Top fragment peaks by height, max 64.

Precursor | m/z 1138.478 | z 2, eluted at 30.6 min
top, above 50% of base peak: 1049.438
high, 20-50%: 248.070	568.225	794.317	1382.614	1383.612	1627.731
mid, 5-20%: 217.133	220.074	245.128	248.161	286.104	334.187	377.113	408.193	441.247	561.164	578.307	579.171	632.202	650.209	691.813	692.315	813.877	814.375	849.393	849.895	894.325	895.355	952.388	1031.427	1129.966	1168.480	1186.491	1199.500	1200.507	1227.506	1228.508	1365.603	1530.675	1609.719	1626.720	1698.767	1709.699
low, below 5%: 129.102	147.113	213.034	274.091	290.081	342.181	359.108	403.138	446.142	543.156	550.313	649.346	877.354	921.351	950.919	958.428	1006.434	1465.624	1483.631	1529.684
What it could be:
* SC[Carbamidomethyl]ESDAPFPVHPGTPEC[Carbamidomethyl]C[Carbamidomethyl]TK: 0.99
Molecular formula: C94H142N26O34S3
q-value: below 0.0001
Species: Mus musculus
Precursor neutral mass: 2274.941 Da
What each peak is:
1049.44  y9
794.32  y6
1383.61  y12 isotope
1382.61  y12
248.07  b2
568.23  y4
1186.49  y10
377.11  b3
1626.72  y14
1228.51  b11 isotope
1227.51  b11
952.39  y8
408.19  y3
1031.43  y9-H2O
692.32  y12^2+ isotope
632.20  b6-H2O
895.36  y7
578.31  int PFPVH
579.17  b5
1168.48  y10-H2O
561.16  b5-H2O
650.21  b6
334.19  int PVH
1129.97  prec-NH3^2+
245.13  int PF
1365.60  y12-NH3
441.25  int PFPV
691.81  y12^2+
1609.72  y14-NH3
217.13  int PF-CO
248.16  y2
894.33  b8
849.39  y15^2+
813.88  y14^2+
220.07  a2
1529.68  y13
290.08  int C[Carbamidomethyl]E
1006.43  y18-NH3^2+
129.10  y1-H2O
877.35  y7-H2O
147.11  y1
342.18  int PFP

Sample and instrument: The material is from Mus musculus. Sample conditions: material: liver; extract: carbamyl-lysine peptide immunoenrichment. Protease: trypsin. Instrument used: Orbitrap Fusion Lumos. Fragmentation used: HCD.